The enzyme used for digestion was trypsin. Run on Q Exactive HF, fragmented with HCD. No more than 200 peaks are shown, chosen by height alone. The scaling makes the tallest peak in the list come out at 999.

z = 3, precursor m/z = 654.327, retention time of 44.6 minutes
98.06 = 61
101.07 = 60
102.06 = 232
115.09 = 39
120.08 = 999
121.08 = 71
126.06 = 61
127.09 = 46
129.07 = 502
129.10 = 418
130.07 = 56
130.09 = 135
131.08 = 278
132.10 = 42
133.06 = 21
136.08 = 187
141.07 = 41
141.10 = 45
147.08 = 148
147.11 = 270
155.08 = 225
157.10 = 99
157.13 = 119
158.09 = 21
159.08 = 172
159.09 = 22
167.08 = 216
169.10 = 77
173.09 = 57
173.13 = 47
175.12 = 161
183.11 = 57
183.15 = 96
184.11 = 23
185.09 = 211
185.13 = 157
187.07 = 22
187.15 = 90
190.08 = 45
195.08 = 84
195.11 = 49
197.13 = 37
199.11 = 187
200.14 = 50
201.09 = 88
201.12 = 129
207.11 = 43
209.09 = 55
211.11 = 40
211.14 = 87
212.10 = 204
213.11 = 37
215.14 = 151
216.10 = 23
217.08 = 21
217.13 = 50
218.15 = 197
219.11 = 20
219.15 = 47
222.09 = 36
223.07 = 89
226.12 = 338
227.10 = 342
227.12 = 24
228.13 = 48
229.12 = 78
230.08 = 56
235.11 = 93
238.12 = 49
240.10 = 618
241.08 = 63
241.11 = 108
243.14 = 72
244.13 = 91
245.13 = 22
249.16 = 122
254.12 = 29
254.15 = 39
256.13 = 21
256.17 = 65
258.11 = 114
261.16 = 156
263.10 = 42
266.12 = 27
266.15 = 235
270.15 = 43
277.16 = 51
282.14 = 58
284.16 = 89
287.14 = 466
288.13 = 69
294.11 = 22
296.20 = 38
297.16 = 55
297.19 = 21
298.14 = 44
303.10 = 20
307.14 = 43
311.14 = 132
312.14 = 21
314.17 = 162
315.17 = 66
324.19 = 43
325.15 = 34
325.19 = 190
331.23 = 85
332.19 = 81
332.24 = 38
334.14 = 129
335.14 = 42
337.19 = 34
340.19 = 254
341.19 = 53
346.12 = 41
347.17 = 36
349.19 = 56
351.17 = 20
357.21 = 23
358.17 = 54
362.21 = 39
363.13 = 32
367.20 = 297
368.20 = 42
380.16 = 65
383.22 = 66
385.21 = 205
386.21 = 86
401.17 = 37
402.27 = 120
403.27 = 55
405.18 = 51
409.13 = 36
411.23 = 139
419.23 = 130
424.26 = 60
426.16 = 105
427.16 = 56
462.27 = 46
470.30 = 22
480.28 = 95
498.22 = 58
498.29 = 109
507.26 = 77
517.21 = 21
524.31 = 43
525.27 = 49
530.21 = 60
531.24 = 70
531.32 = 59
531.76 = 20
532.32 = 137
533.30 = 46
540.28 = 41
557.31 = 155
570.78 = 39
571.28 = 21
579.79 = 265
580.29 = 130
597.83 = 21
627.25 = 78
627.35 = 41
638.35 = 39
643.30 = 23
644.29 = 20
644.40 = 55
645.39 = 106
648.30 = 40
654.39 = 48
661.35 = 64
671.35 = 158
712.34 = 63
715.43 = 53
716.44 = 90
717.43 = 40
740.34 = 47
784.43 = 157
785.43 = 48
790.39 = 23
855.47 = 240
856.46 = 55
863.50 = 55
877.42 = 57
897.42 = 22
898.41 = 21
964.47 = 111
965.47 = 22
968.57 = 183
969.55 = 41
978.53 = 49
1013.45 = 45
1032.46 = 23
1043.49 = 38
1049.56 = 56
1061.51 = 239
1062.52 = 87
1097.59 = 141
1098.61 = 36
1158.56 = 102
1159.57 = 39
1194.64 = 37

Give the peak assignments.
- y1, 147.11
- y2, 261.16
- y2(2+), 131.08
- y3, 332.19
- y4, 419.23
- y6, 661.35
- y7, 790.39
- y8, 877.42
- y10, 1061.51
- y11, 1158.56
- y11(2+), 579.79
- b2, 159.08
- b3, 256.13
- y1-H2O, 129.10
- y1-NH3, 130.09
- y2-NH3, 244.13
- y10-H2O, 1043.49
- y11-H2O(2+), 570.78
- y11-NH3(2+), 571.28
- b2-H2O, 141.07
- b3-H2O, 238.12
- b4-H2O, 325.15
- b6-H2O, 525.27
- b7-H2O, 638.35
- b8-H2O, 785.43
- a3, 228.13
- internal PSV-H2O, 266.15
- internal PPS, 282.14
- internal PSV, 284.16
- internal SEE, 346.12
- internal TLF, 362.21
- internal PSVT, 385.21
- internal PSSE, 401.17
- internal PPSSE, 498.22
- internal PSVTL, 498.29
- internal PSSEE, 530.21
- internal PSSEEL, 643.30
- imm E, 102.06
- imm F, 120.08
- imm F+i, 121.08
- internal PSVT+i, 386.21
- y11(2+)+i, 580.29
- y10+i, 1062.52

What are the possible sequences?
SAPSVTLFPPSSEELSANK
Reliability: 0.99
Likely interfering peptide: EQADFAIEALAK [z=2] - y2 218.15, b2 258.11, y3 331.23, y4 402.27, y6 644.40, b11 1159.57